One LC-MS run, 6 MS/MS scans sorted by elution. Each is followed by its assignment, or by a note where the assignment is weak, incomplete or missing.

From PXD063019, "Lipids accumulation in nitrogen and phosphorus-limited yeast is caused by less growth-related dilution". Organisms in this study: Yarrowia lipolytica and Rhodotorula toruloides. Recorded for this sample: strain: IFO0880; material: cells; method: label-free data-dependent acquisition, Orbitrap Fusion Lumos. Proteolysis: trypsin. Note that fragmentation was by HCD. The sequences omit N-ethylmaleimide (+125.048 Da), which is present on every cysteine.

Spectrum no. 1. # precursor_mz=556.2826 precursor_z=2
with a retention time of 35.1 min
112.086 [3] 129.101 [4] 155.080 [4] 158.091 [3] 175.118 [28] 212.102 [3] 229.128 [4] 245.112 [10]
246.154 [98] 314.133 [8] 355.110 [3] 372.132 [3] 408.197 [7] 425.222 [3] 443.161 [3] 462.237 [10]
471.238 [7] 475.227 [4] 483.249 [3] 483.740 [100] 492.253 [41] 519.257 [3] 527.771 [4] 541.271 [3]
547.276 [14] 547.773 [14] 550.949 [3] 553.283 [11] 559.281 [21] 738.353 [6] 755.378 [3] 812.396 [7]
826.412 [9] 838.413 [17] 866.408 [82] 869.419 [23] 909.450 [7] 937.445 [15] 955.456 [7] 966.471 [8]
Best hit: no peptide assigned

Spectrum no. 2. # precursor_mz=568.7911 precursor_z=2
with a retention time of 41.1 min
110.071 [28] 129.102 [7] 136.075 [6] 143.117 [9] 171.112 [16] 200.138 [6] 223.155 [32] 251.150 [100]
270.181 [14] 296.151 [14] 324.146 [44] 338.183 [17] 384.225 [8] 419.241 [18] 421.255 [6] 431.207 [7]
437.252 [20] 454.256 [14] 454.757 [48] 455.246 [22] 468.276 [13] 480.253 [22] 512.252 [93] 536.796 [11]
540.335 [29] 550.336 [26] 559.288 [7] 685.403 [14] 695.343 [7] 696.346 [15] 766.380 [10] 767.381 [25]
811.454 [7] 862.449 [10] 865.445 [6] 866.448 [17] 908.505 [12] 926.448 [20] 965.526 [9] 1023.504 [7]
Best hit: LPGAEM(+15.99)AIYR, toss-up, 45%; or another sequence or form, toss-up, 55%
Ion assignments: 136.08 is imm Y; 338.18 is y2+; 480.25 is y9-CH4SO++; 512.25 is y9++; 536.80 is precursor-CH4SO++; 926.45 is y8+; 1023.50 is y9+

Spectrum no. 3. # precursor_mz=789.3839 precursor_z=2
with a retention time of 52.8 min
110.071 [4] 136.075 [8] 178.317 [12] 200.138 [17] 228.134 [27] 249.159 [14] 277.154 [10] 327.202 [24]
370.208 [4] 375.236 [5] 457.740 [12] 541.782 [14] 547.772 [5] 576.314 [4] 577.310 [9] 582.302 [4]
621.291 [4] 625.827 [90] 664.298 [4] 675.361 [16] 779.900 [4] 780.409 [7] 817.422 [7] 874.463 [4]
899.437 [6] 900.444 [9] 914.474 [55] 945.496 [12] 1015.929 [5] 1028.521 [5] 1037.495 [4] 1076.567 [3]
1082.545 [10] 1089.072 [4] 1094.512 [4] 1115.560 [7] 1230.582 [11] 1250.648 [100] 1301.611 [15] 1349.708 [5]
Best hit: none found
Some peaks fit a peptide that may have been co-isolated: NLVPAHAEQELLSR (2+, m/z 788.92): 228.13 is b2+; 327.20 is b3+; 375.24 is y3+; 874.46 is y7+; 945.50 is y8+; 1250.65 is y11+; 1349.71 is y12+

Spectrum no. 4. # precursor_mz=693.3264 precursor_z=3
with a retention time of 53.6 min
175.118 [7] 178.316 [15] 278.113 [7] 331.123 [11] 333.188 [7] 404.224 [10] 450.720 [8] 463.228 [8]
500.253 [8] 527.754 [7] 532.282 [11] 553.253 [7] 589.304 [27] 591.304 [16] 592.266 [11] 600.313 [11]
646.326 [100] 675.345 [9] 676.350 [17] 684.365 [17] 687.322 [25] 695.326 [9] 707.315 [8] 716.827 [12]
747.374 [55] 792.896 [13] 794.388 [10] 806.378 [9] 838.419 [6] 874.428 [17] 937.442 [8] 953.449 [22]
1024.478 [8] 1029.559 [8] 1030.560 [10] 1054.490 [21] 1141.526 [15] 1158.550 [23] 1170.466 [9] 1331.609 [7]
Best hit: unidentified

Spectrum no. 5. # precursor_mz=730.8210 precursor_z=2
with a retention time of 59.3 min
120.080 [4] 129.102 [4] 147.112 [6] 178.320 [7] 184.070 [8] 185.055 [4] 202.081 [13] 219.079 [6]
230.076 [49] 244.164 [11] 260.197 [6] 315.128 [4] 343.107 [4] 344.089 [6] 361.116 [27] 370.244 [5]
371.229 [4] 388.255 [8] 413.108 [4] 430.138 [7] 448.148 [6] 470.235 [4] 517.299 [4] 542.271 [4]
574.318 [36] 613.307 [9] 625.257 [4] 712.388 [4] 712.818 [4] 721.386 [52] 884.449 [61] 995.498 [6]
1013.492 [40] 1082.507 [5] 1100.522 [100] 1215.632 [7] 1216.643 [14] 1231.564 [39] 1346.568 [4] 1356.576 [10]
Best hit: none found

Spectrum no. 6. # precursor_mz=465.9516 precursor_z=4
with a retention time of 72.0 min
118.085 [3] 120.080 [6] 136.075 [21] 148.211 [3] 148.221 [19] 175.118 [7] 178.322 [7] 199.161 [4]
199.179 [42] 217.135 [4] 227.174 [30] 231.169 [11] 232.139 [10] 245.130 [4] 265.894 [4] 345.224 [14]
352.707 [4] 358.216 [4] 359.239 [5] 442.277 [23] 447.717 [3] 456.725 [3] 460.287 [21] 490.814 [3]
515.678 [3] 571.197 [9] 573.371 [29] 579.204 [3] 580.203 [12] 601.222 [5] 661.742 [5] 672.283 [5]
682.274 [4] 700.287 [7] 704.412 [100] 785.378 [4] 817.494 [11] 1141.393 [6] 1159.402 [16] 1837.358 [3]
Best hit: not identified